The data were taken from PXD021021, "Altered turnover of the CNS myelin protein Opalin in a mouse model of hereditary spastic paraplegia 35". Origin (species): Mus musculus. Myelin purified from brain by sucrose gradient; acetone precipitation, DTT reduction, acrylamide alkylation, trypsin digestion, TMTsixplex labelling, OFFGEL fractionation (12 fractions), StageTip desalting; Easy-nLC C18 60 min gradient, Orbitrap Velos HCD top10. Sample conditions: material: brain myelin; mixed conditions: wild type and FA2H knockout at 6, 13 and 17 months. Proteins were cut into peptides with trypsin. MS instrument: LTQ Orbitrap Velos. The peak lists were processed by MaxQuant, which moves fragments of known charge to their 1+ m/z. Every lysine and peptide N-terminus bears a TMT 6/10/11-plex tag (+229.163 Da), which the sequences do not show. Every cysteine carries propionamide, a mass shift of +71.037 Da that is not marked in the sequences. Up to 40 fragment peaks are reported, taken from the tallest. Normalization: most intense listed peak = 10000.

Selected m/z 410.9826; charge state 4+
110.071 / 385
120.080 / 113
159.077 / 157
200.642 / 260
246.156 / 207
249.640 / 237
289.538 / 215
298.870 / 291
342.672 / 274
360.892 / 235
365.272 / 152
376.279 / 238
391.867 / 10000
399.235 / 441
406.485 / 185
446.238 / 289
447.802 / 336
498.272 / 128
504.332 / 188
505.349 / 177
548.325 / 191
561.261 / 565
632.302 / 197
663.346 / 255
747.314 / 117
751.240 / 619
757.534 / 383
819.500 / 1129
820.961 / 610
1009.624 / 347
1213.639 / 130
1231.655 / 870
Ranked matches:
- KGIHDADAEAR 0.99
Mass error: -2.1 ppm | Bond coverage: 6 of 10 | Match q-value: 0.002 | Source protein: CLIP-associating protein 2 (Clasp2, Q8BRT1) | Position in protein: 267-277 | Protein's organism: Mus musculus | Stretches of unproven order: K1-I3, A8-E9, A10-R11
Peak assignments:
immonium H: 110.07
y2: 246.16
b4^3: 298.87
b6^3: 360.89
b7^3: 399.24
parent-18^4: 406.49
y4: 446.24
b4^2: 447.80
y5: 561.26
y6: 632.30
b3: 757.53
parent^2: 820.96
b5: 1009.62